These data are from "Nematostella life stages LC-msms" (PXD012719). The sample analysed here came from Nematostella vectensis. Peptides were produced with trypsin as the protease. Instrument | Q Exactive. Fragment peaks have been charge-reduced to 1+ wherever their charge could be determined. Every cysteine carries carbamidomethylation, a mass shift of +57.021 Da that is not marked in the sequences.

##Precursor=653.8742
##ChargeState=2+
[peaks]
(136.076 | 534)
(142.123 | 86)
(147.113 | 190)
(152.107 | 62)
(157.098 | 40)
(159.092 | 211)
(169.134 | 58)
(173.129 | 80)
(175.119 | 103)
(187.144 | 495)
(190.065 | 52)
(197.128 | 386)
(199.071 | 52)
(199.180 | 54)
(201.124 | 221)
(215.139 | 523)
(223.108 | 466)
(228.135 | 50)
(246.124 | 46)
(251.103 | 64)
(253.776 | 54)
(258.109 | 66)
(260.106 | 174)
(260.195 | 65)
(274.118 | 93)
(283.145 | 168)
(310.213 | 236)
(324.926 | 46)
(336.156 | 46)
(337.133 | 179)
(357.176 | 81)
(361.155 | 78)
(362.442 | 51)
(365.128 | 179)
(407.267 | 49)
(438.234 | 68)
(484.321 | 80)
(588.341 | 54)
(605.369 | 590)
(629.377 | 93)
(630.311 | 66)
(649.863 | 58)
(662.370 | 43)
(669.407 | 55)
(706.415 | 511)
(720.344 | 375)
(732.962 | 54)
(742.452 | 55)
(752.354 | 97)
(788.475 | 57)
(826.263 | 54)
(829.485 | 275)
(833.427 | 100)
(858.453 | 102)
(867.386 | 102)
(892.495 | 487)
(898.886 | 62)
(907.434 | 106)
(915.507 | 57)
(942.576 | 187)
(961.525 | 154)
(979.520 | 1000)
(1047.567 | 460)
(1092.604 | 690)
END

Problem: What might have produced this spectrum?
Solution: LTLSWTPTFLK (0.99)

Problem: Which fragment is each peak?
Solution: 147.113 = y1 | 159.092 = W immonium | 173.129 = LS-CO internal | 187.144 = a2 | 197.128 = b2-H2O | 201.124 = LS internal | 215.139 = b2 | 246.124 = SW-CO internal | 260.195 = y2 | 274.118 = SW internal | 310.213 = b3-H2O | 407.267 = y3 | 438.234 = y7-NH3 2+ | 588.341 = y5-NH3 | 605.369 = y5 | 706.415 = y6 | 892.495 = y7 | 961.525 = y8-H2O | 979.520 = y8 | 1047.567 = b9 | 1092.604 = y9

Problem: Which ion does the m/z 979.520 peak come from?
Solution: m/z 979.520 corresponds to y8, i.e. the last 8 residues (SWTPTFLK), charge 1+.

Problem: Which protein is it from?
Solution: Coiled-coil domain-containing protein 22 homolog (v1g180167, A7RNG8), residues 136 to 146.